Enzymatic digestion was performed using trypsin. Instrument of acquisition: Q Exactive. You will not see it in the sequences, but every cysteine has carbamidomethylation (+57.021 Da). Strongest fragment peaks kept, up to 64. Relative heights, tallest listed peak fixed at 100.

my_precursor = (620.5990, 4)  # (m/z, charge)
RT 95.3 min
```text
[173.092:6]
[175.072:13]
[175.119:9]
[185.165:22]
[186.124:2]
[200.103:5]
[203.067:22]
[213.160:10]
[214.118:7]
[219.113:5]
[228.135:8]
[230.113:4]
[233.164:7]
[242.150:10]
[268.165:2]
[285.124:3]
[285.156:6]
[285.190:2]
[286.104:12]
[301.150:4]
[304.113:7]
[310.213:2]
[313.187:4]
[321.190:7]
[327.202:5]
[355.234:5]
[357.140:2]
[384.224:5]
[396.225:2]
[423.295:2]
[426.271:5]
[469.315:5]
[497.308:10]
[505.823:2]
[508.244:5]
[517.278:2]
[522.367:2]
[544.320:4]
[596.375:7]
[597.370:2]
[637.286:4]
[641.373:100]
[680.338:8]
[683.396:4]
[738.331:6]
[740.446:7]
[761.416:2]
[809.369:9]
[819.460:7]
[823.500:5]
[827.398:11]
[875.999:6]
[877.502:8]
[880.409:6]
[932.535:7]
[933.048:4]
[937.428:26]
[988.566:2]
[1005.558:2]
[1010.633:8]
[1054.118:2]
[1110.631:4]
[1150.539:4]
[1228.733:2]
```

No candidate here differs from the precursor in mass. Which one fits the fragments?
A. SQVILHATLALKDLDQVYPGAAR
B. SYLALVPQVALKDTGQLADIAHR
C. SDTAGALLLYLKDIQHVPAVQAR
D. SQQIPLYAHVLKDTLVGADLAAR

C, namely SDTAGALLLYLKDIQHVPAVQAR. The b and y ions that match come to 1 for A, 1 for B, 13 for C and 2 for D.

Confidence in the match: very strong
Ions assigned:
641.373 y6+
203.067 b2+
175.072 a2+
286.104 b3-H2O+
242.150 int(IQ)
175.119 y1+
228.135 int(VQ)
877.502 y8+
740.446 y7+
932.535 y16++
304.113 b3+
819.460 y14++
321.190 y6++
875.999 y15++
173.092 int(TA)
355.234 int(GALL)
200.103 int(QA)
683.396 y18+++
230.113 int(TAG)
313.187 int(AGAL)
301.150 int(TAGA)
544.320 y5+
268.165 int(VPA)
1005.558 y9+
357.140 b4-H2O+
396.225 int(PAVQ)
Probable co-eluting peptide: LVGGVAVINVGAATETEMK (3+), giving b2+ 213.160, b4+ 327.202, b5+ 426.271, b6+ 497.308, y4+ 508.244, b7+ 596.375, y5+ 637.286, y6+ 738.331, y7+ 809.369, b9+ 823.500, y8+ 880.409, y9+ 937.428, y11+ 1150.539